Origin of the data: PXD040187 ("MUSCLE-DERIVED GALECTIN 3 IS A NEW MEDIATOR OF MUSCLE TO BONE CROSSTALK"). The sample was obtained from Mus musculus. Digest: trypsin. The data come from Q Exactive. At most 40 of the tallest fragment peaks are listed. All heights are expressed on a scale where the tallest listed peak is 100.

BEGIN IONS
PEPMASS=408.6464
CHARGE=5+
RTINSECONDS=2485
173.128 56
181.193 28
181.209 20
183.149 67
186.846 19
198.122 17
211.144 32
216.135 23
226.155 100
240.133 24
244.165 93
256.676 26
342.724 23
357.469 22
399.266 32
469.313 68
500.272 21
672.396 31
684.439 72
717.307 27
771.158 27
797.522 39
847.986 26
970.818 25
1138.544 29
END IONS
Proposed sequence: IKELTSIC[Carbamidomethyl]SPIISKPKPK
Certainty: good
Molecular formula: C92H163N23O26S; Monoisotopic mass: 2038.1860 Da; Intensity explained: 48%; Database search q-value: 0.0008; From protein: Heat shock 70 kDa protein 4 (Hspa4, Q61316); Position in protein: 773-790; Taxon: Mus musculus
Peak annotations: 226.155 [y2-18]; 244.165 [y2]; 342.724 [y6^2+]; 399.266 [y7^2+]; 469.313 [y4]; 672.396 [b6]; 684.439 [y6]; 797.522 [y7]